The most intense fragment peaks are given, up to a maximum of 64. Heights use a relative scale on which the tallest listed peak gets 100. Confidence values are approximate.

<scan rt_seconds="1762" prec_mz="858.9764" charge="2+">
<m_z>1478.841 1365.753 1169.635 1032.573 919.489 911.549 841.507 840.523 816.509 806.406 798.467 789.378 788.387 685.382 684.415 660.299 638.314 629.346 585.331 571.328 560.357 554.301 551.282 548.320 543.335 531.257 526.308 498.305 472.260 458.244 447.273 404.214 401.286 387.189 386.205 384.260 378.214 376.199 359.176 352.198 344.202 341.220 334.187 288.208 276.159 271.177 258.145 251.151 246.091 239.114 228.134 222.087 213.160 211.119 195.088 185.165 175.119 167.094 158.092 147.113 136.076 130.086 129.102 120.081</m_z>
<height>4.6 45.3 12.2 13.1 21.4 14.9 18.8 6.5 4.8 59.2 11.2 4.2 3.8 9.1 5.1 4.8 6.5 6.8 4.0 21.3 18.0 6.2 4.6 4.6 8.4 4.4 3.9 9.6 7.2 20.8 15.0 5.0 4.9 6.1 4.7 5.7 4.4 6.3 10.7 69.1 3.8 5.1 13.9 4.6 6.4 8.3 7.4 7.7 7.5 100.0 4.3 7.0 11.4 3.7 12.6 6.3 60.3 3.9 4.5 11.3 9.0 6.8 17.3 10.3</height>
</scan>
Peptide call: THLPVHLLPASFQEK
Estimated confidence: 0.99
Calculated monoisotopic mass: 1715.9359 Da; Explained intensity: 63%; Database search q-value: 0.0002
Ions assigned:
120.081: imm(F)
129.102: y1-H2O
130.086: y1-NH3
147.113: y1
211.119: a2
239.114: b2
251.151: internal HL
258.145: y2-H2O
276.159: y2
334.187: b3-H2O
352.198: b3
386.205: y3-H2O
387.189: y3-NH3
404.214: y3
447.273: b8-H2O(2+)
531.257: internal PASFQ
548.320: b5
551.282: y4
560.357: internal PVHLL
638.314: y5
660.299: internal PASFQE
685.382: b6
788.387: y7-H2O
789.378: y7-NH3
798.467: b7
806.406: y7
911.549: b8
919.489: y8
1032.573: y9
1169.635: y10
1365.753: y12
1478.841: y13

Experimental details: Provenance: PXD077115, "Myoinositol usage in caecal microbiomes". The sample analysed here came from Gallus gallus. Sample conditions: material: enrichment culture cell pellet from caecal digesta; treatment: 13C-labelled myo-inositol, 1 mM; dose: 1 mM; time: 8 hour incubation; medium: anaerobic minimal medium, 39 °C. Proteins were cut into peptides with trypsin. Data were collected with HCD fragmentation on Q Exactive HF.